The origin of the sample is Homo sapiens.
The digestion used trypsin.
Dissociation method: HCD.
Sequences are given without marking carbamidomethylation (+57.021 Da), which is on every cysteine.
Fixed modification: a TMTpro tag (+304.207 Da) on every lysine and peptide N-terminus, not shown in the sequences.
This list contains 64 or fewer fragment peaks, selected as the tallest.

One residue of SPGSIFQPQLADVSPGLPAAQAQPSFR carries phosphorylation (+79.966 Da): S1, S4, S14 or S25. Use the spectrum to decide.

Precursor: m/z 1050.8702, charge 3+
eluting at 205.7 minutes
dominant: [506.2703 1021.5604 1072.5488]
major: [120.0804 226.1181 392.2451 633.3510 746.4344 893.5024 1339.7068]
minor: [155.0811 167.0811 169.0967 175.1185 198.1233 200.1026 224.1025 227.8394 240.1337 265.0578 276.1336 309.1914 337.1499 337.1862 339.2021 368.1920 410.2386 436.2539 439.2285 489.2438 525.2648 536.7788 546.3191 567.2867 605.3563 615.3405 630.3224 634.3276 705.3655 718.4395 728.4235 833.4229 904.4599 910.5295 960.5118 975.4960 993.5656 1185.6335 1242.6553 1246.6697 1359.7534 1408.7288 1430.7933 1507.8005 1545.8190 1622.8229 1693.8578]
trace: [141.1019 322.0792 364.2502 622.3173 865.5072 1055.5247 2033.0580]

There is a fit between b4+ at 633.3510, b5+ at 746.4344 and b7+ at 1021.5604 and S14, and none between b4+ at 633.3510, b5+ at 746.4344 and b7+ at 1021.5604 and S4. What is seen for y4+ at 506.2703, y10+ at 1072.5488 and y13+ at 1339.7068 fits S14 and does not fit S25. It is S14, and not S1, that fits b1+ at 392.2451, b5+ at 746.4344 and b7+ at 1021.5604. The site of modification is S14; the peptide is SPGSIFQPQLADVS[Phospho]PGLPAAQAQPSFR.

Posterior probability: 99%
Peaks accounted for: y10+ at 1072.5488 | b7+ at 1021.5604 | y4+ at 506.2703 | b5+ at 746.4344 | int QP at 226.1181 | Imm-F at 120.0804 | b1+ at 392.2451 | b4+ at 633.3510 | b6+ at 893.5024 | y13+ at 1339.7068 | y6+ at 705.3655 | y8+ at 904.4599 | int PQL at 339.2021 | int PQLAD at 525.2648 | y14-H3PO4+ at 1408.7288 | y1+ at 175.1185 | y7+ at 833.4229 | int PG at 155.0811 | y15-H3PO4+ at 1507.8005 | y17-H3PO4+ at 1693.8578 | b4-H2O+ at 615.3405 | a5+ at 718.4395 | int PA at 169.0967 | y16-H3PO4+ at 1622.8229 | y10++ at 536.7788 | y12+ at 1242.6553 | int PAAQ at 368.1920 | y4-NH3+ at 489.2438 | int FQ at 276.1336 | a7+ at 993.5656 | int PAA at 240.1337 | int PAAQAQ at 567.2867 | y9+ at 975.4960 | int PGSIFQ at 630.3224 | y5+ at 634.3276 | a4+ at 605.3563 | b5-H2O+ at 728.4235 | int PQLA at 410.2386 | int AQ at 200.1026 | b3+ at 546.3191 | b9+ at 1246.6697 | int QP-CO at 198.1233 | int PAAQA at 439.2285 | int S[Phospho]P at 265.0578 | b10+ at 1359.7534 | b11+ at 1430.7933 | y11+ at 1185.6335 | int PGLPA at 436.2539 | b12+ at 1545.8190 | int PA-CO at 141.1019 | int S[Phospho]PG at 322.0792 | a1+ at 364.2502 | y10-NH3+ at 1055.5247 | a6+ at 865.5072